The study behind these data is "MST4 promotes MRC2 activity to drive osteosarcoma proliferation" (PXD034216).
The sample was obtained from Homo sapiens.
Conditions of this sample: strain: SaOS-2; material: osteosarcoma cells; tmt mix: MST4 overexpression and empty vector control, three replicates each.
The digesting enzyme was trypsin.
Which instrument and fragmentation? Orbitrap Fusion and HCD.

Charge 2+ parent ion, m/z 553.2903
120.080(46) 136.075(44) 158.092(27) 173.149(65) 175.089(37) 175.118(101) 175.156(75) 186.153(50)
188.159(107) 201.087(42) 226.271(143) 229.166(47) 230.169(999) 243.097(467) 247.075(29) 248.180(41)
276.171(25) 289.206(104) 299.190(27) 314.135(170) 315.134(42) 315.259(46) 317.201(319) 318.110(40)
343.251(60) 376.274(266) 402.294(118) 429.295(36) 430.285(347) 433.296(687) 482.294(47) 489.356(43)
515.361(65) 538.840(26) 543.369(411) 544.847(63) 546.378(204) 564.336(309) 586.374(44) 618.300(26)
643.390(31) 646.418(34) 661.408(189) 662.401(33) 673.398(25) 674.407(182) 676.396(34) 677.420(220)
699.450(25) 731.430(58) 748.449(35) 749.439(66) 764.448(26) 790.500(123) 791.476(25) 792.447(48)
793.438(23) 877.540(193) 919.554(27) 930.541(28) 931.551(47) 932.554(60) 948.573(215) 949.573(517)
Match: (ac)-AEAMDLGK(tmt) 99%
PTMs: acetylation on the N-terminus and a TMT 6/10/11-plex tag on K8
Theoretical neutral mass: 1104.5688 Da
Error: -2.5 ppm
Matched intensity: 38%
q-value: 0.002
Residues the ladder does not order: A1-E2
Annotated peaks:
whole tag 230.169
b2 243.097
b3 314.135
AMD internal 318.110
y1 376.274
y2 433.296
y3 546.378
y4-H2O 643.390
y4 661.408
y5 792.447